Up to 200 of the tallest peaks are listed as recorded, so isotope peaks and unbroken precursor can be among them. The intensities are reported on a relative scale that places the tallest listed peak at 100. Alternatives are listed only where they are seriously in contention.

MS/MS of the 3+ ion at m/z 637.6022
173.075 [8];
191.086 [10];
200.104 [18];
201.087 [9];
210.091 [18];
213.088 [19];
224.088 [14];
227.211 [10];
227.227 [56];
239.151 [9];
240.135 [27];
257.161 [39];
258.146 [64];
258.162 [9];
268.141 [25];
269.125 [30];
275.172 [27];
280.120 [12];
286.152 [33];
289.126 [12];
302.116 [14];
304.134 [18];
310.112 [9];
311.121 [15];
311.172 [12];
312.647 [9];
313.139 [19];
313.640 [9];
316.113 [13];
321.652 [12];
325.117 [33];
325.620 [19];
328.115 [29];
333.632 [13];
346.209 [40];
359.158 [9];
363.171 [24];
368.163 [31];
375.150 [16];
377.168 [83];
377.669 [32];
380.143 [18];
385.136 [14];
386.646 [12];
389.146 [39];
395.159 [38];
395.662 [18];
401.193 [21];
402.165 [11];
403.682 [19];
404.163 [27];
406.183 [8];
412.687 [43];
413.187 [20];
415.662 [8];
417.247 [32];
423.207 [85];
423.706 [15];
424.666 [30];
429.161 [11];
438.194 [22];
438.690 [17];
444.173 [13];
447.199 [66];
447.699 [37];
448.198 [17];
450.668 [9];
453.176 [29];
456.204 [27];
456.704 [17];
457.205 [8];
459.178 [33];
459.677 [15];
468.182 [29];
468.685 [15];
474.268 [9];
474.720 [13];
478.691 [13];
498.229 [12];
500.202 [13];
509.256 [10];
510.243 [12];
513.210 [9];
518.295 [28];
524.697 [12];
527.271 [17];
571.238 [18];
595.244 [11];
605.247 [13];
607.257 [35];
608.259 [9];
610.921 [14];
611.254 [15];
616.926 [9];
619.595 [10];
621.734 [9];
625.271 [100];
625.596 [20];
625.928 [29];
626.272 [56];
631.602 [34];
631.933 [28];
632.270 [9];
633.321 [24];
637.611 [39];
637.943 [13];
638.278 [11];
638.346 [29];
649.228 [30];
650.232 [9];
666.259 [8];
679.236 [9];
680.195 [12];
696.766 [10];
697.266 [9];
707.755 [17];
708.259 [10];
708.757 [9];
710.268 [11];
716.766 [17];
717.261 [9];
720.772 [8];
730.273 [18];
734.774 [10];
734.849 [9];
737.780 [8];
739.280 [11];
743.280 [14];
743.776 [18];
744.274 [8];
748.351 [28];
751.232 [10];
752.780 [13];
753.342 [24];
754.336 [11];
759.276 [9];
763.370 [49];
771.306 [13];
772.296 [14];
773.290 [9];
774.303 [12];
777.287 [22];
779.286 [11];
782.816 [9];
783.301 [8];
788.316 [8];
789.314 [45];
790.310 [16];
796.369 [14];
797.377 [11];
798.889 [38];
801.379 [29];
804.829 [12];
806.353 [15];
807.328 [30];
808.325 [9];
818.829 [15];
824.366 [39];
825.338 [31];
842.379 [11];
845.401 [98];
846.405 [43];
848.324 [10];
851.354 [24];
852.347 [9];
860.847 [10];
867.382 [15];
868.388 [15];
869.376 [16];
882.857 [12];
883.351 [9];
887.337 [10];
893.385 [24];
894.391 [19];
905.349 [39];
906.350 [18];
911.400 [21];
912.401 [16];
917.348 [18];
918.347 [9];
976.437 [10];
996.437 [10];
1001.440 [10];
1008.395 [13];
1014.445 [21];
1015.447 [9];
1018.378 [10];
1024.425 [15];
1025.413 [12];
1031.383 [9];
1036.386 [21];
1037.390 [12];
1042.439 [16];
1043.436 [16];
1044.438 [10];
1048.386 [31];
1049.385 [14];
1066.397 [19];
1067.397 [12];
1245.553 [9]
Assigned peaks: no assignments
Peptide: no confident match
Measured neutral mass: 1909.785 Da

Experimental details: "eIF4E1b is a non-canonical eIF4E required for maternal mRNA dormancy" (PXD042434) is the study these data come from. Sample source (organism): Danio rerio. The digestion used trypsin. These are HCD spectra.